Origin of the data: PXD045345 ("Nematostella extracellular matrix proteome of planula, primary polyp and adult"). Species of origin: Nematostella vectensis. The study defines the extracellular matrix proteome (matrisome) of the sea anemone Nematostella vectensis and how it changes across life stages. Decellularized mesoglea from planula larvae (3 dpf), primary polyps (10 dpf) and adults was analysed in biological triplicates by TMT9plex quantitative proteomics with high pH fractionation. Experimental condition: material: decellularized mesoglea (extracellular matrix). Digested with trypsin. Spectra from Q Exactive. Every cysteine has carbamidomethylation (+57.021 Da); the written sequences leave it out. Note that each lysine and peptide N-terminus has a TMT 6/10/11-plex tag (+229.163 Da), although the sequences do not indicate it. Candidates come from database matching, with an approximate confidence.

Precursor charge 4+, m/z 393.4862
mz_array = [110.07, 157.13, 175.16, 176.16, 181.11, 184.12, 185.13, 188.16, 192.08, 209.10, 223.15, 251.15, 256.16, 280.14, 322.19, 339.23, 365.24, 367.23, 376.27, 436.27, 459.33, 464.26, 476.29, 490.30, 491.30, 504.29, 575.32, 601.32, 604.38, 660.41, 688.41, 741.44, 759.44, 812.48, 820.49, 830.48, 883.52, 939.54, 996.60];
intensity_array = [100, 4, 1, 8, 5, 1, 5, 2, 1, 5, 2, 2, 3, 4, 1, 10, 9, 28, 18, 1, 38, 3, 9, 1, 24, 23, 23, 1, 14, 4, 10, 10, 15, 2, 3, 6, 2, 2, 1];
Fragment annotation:
- y1 +K, 376.27
- y2 +D, 491.30
- y3 +L, 604.38
- y4 +H, 741.44
- y5 +A, 812.48
- y6 +A, 883.52
- y7 +I, 996.60
- b1 +H, 367.23
- b1^2+, 184.12
- b2 +H, 504.29
- b3 +A, 575.32
- b4 +I, 688.41
- b5 +A, 759.44
- b6 +A, 830.48
- a1, 339.23
- a2, 476.29
- a4, 660.41
- int(AI-CO), 157.13
- int(HA-CO), 181.11
- int(AI), 185.13
- int(HA), 209.10
- int(HL-CO), 223.15
- int(HL), 251.15
- int(AIA), 256.16
- int(AAH), 280.14
- int(HAI), 322.19
- immonium H, 110.07
Sequence: HHAIAAHLDK
Confidence: 0.99
Monoisotopic mass: 1569.9145 Da; Mass error: +0.7 ppm; Share of listed intensity explained: 82%; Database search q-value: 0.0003; Source protein: Calnexin (NEMVEDRAFT_v1g80092, A7RFV3); Position in protein: 46-55; Measured neutral mass: 1569.916 Da; Order not fixed by the main ion series: none